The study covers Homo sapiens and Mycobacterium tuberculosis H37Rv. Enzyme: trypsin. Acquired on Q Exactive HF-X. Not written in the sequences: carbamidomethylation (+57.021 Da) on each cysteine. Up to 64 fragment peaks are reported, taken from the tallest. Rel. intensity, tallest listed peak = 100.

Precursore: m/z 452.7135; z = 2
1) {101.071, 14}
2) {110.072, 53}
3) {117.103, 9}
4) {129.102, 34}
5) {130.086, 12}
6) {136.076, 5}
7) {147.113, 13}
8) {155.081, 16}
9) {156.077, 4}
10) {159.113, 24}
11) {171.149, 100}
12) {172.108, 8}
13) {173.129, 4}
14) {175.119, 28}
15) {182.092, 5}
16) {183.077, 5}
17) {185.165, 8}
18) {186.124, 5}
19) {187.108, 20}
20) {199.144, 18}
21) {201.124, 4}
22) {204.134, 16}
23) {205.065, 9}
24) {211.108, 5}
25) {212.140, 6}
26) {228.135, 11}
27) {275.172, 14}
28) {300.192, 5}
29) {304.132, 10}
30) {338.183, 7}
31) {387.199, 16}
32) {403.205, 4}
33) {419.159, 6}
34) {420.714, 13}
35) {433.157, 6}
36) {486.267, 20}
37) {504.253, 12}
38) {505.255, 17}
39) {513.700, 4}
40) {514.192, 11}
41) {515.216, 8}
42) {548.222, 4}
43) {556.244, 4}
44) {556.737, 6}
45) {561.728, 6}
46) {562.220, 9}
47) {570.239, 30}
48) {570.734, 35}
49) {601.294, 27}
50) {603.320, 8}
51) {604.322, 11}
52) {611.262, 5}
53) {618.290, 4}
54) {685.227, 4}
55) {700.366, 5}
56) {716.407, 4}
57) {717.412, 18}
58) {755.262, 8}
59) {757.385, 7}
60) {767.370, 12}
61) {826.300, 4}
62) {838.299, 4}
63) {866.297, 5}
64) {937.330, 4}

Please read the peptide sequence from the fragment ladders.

The precursor has m/z 452.7135 and charge 2+, which gives a neutral mass of 903.412 Da.

y series, C-terminal end first, starting from the mass of water plus a proton (19.018):
y1 175.119: +156.101 = R
y3 387.199: +212.080 = possibly D + P
y4 486.267: +99.068 = V
y5 601.294: +115.027 = D
y6 700.366: +99.072 = V
y7 757.385: +57.019 = G
Delta (MH+ - last y): 147.03 = M(+15.99)

Beginning at a proton (1.007), read the b ions from the N-terminus:
b2 205.065: +204.058 = possibly G + M(+15.99)
b3 304.132: +99.067 = V
b4 419.159: +115.027 = D

Partial sequence: M(+15.99)GVDV<212.080>R.

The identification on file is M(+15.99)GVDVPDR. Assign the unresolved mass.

The gap of 212.080 is PD, calculated 212.080.
Peptide mass: 903.412 Da (calculated).

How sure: confident, 99%
Peak assignments: 175.119: y1; 387.199: y3; 486.267: y4; 601.294: y5; 700.366: y6; 757.385: y7; 205.065: b2; 304.132: b3; 419.159: b4; 420.714: precursor-CH4SO²⁺
Another precursor seems to contribute: SVLVTGGNR, charge 2, m/z 451.76; its peaks: 187.108: b2; 300.192: b3; 403.205: y4; 504.253: y5; 603.320: y6; 716.407: y7